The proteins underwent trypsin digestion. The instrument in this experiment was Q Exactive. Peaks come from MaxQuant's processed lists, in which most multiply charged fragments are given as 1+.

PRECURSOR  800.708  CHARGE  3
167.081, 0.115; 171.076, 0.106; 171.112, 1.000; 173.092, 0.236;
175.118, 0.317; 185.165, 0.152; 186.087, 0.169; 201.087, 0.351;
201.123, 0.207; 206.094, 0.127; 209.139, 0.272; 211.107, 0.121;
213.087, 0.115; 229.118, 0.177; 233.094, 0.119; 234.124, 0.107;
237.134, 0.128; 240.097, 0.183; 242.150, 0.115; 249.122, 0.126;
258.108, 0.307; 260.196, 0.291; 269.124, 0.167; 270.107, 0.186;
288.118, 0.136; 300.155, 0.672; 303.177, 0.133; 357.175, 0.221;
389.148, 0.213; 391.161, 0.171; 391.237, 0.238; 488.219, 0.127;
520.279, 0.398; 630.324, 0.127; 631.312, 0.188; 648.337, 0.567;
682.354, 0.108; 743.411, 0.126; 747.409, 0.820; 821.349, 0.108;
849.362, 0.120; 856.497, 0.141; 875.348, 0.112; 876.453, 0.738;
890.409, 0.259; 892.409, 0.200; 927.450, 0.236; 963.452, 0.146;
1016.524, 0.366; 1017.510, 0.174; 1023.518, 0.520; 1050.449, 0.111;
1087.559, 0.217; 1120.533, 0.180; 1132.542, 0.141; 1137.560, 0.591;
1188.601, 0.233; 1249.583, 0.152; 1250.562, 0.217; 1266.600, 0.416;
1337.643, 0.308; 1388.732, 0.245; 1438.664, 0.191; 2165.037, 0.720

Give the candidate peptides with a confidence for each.
AVEASSTMGQTAENFEVQEMLK
Posterior probability: 99%
Not ruled out: nothing close

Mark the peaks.
171.11 [b2] | 173.09 [internal-TA] | 186.09 [internal-GQ] | 201.09 [internal-EA] | 201.12 [internal-VE-CO] | 211.11 [internal-VE-H2O] | 229.12 [internal-VE] | 233.09 [internal-TM] | 240.10 [internal-QE-H2O] | 258.11 [internal-QE] | 260.20 [y2] | 270.11 [internal-EAS-H2O] | 288.12 [internal-EAS] | 300.16 [b3] | 357.18 [internal-EVQ] | 389.15 [internal-QEM] | 391.16 [internal-ENF] | 391.24 [y3] | 488.22 [internal-VQEM] | 520.28 [y4] | 630.32 [y5-H2O] | 631.31 [y5-NH3] | 648.34 [y5] | 747.41 [y6] | 876.45 [y7] | 1023.52 [y8] | 1120.53 [y9-NH3] | 1137.56 [y9] | 1249.58 [y10-NH3] | 1266.60 [y10] | 1337.64 [y11]